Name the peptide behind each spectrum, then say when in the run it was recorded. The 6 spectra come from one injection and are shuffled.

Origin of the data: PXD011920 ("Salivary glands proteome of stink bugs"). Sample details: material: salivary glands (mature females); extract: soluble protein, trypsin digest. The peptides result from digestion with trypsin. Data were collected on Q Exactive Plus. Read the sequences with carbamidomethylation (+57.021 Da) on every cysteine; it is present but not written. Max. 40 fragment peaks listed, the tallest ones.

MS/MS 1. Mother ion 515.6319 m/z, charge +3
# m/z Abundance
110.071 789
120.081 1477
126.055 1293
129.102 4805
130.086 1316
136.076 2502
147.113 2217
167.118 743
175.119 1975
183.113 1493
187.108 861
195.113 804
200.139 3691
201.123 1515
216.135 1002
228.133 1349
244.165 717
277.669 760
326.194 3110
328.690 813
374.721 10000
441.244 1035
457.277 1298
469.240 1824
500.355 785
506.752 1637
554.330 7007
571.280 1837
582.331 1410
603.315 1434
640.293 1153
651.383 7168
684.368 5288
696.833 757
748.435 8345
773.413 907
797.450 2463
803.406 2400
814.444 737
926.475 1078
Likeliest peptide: SKPSGGGLLPPPPGGVK
Assignment confidence: 0.99
Assignments: 129.102 y1-H2O, 130.086 y1-NH3, 147.113 y1, 167.118 int. PP-CO, 195.113 int. PP, 216.135 b2, 228.133 int. GGL, 277.669 y6(2+), 326.194 y7(2+), 374.721 y8(2+), 457.277 y5, 469.240 int. PSGGGL, 554.330 y6, 571.280 b7, 651.383 y7, 684.368 b8, 748.435 y8, 797.450 b9
Elution time: 24.9 minutes

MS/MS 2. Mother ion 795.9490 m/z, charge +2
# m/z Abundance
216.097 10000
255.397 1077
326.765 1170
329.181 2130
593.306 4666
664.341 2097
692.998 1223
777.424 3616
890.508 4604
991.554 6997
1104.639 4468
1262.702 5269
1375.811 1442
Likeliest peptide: SQLSALTLLAGVFDR
Assignment confidence: 0.99
Assignments: 216.097 b2, 329.181 b3, 593.306 y5, 664.341 y6, 777.424 y7, 890.508 y8, 991.554 y9, 1104.639 y10, 1262.702 y12
Elution time: 65.2 minutes

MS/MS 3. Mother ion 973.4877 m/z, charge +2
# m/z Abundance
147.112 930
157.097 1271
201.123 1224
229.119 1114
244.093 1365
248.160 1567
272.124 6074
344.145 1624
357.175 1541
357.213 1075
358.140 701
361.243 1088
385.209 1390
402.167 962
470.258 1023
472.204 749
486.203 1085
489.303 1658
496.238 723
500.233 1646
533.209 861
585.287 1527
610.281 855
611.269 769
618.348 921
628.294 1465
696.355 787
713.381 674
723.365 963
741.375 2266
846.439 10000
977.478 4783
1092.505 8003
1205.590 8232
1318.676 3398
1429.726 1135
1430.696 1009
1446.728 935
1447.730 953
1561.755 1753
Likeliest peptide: GVDLDQLLDMPMEQLTK
Assignment confidence: 0.99
Assignments: 147.112 y1, 157.097 b2, 201.123 int. DL-CO, 229.119 int. DL, 244.093 int. DQ, 248.160 y2, 272.124 b3, 344.145 int. DLD, 357.175 int. LDQ, 357.213 a4, 358.140 int. PME, 361.243 y3, 385.209 b4, 470.258 int. LDQL, 472.204 int. DLDQ, 486.203 int. PMEQ, 489.303 y4, 500.233 b5, 610.281 b6-H2O, 611.269 b6-NH3, 618.348 y5, 628.294 b6, 713.381 a7, 723.365 b7-H2O, 741.375 b7, 846.439 y7, 977.478 y8, 1092.505 y9, 1205.590 y10, 1318.676 y11, 1446.728 y12, 1447.730 y12 13C, 1561.755 y13
Elution time: 60.6 minutes

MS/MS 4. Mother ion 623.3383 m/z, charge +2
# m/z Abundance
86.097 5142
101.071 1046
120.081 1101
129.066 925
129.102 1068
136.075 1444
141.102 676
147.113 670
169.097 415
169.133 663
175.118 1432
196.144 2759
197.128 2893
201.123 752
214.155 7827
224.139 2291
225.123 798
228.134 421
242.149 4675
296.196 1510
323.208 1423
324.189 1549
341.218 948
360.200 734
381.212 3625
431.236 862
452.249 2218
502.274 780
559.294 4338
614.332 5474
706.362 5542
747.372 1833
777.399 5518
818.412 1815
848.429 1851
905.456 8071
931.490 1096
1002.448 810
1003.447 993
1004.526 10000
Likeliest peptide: QIVGAAFGAAGQR
Assignment confidence: 0.99
Assignments: 86.097 immonium L/I, 101.071 a1, 120.081 immonium F, 129.066 int. GA, 175.118 y1, 214.155 a2, 224.139 b2-H2O, 225.123 b2-NH3, 228.134 int. VGA, 242.149 b2, 323.208 b3-H2O, 324.189 b3-NH3, 341.218 b3, 360.200 y3, 381.212 b4-NH3, 431.236 y4, 452.249 b5-NH3, 502.274 y5, 559.294 y6, 614.332 precursor-H2O(2+), 706.362 y7, 777.399 y8, 848.429 y9, 905.456 y10, 1004.526 y11
Elution time: 26.0 minutes

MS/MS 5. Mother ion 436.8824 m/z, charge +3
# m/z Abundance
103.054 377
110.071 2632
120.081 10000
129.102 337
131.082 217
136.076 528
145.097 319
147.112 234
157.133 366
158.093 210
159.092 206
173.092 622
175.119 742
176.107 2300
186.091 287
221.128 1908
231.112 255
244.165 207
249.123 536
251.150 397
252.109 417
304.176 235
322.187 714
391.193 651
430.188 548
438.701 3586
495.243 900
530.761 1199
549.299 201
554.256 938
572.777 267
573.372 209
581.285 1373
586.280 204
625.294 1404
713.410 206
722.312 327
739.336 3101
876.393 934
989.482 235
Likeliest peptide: FTALHNAYSER
Assignment confidence: 0.99
Assignments: 110.071 immonium H, 120.081 immonium F, 136.076 immonium Y, 145.097 int. TA-CO, 158.093 y1-NH3, 173.092 int. TA, 175.119 y1, 221.128 a2, 231.112 b2-H2O, 249.123 b2, 251.150 int. LH, 252.109 int. HN, 322.187 int. ALH, 391.193 y3, 430.188 y7-NH3(2+), 438.701 y7(2+), 495.243 y8(2+), 530.761 y9(2+), 554.256 y4, 572.777 y10-NH3(2+), 581.285 y10(2+), 625.294 y5, 722.312 y6-NH3, 739.336 y6, 876.393 y7, 989.482 y8
Elution time: 19.3 minutes

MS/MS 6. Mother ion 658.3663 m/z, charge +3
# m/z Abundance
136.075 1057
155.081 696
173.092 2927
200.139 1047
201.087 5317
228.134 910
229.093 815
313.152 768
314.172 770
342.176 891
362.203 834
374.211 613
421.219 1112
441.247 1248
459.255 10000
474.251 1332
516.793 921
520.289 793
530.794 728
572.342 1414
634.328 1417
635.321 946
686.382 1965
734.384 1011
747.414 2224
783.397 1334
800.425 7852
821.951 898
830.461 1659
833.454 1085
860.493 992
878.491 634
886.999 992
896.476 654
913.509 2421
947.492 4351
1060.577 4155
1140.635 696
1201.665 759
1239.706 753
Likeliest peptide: AELPSHVVNLLNNLPSQK
Assignment confidence: 0.99
Assignments: 173.092 a2, 200.139 int. NL-CO, 201.087 b2, 228.134 int. NL, 229.093 int. NN, 313.152 int. PSQ, 314.172 b3, 342.176 int. LNN, 362.203 y3, 421.219 int. PSHV, 441.247 y4-H2O, 459.255 y4, 474.251 b9(2+), 520.289 int. PSHVV, 530.794 b10(2+), 572.342 y5, 634.328 int. PSHVVN, 635.321 b6, 686.382 y6, 734.384 b7, 783.397 y7-NH3, 800.425 y7, 821.951 y15-NH3(2+), 830.461 y15(2+), 833.454 b8, 878.491 y16-NH3(2+), 886.999 y16(2+), 896.476 y8-NH3, 913.509 y8, 947.492 b9, 1060.577 b10, 1140.635 y10, 1239.706 y11
Elution time: 41.5 minutes